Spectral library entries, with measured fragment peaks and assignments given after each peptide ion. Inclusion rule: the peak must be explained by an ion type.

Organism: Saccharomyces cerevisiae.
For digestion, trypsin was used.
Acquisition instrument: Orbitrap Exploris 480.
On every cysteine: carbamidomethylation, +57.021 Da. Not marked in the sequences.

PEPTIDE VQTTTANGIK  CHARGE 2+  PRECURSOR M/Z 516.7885
101.072	6	imm. Q
129.103	16	y1-H2O
130.086	8	y1-NH3
147.113	14	y1
200.140	9	a2
211.108	43	b2-NH3
228.134	49	b2
317.219	8	y3
329.181	6	b3
431.262	16	y4
458.248	19	y9-H2O 2+
502.299	19	y5
603.345	18	y6
704.395	30	y7
788.421	8	y8-NH3
805.441	100	y8
916.472	14	y9-NH3
Confidence in the match: 99%

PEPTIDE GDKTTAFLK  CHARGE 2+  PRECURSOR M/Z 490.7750
120.081	20	imm. F
129.102	100	y1-H2O
130.086	27	y1-NH3
145.062	4	a2
147.113	41	y1
173.056	4	b2
242.188	4	y2-H2O
256.128	5	int(TTA-H2O)
260.197	19	y2
274.140	5	int(TTA)
283.141	9	b3-H2O
301.152	3	b3
320.161	7	int(TAF)
384.188	3	b4-H2O
396.239	8	y7-NH3 2+
402.198	5	b4
404.752	9	y7 2+
407.267	9	y3
421.210	7	int(TTAF)
478.303	9	y4
481.769	7	parent-H2O 2+
574.284	10	b6
579.349	21	y5
662.389	7	y6-H2O
680.398	45	y6
721.357	9	b7
808.495	7	y7
Confidence in the match: 99%

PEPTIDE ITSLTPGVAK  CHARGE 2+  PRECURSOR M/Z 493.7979
129.102	16	y1-H2O
130.087	8	y1-NH3
147.113	12	y1
155.082	5	int(PG)
161.091	2	int(TS-CO)
171.077	3	int(TS-H2O)
187.144	62	a2
189.088	4	int(TS)
197.129	18	b2-H2O
201.124	4	y2-NH3
215.139	30	b2
218.150	12	y2
254.151	13	int(PGV)
284.160	15	b3-H2O
302.171	5	b3
317.219	7	y3
325.186	13	int(PGVA)
374.241	9	y4
377.727	9	y8-H2O 2+
471.293	100	y5
485.286	3	parent-NH3 2+
554.324	5	y6-H2O
555.318	7	y6-NH3
572.341	32	y6
685.418	12	y7
754.451	5	y8-H2O
772.456	55	y8
873.501	30	y9
Confidence in the match: 99%

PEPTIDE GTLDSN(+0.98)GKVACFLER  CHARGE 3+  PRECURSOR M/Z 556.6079
131.081	30	a2
159.077	18	b2
175.120	14	y1
254.149	15	b3-H2O
540.291	34	y9 2+
564.321	16	y4
597.800	16	y10 2+
641.319	22	y11 2+
698.835	33	y12 2+
724.343	26	y5
795.388	100	y6
894.463	62	y7
Confidence in the match: 98%

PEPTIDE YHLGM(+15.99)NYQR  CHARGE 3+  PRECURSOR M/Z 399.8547
110.072	23	imm. H
136.076	100	imm. Y
175.119	35	y1
251.150	12	int(HL)
286.150	41	y2-NH3
301.130	41	b2
303.178	54	y2
414.215	11	b3
466.243	23	y3
471.237	30	b4
563.262	13	y4-NH3
618.268	10	b5
732.316	8	b6
Confidence in the match: 99%

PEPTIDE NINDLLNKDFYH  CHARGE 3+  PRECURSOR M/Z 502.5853
110.072	51	imm. H
136.076	12	imm. Y
156.077	93	y1
200.140	100	a2
202.084	11	int(ND-CO)
228.135	11	b2
230.077	25	int(ND)
319.141	20	y2
343.162	26	int(IND)
412.190	13	y6 2+
466.210	15	y3
581.233	14	y4
639.816	9	y10 2+
709.331	12	y5
823.372	24	y6
936.458	19	y7
Confidence in the match: 99%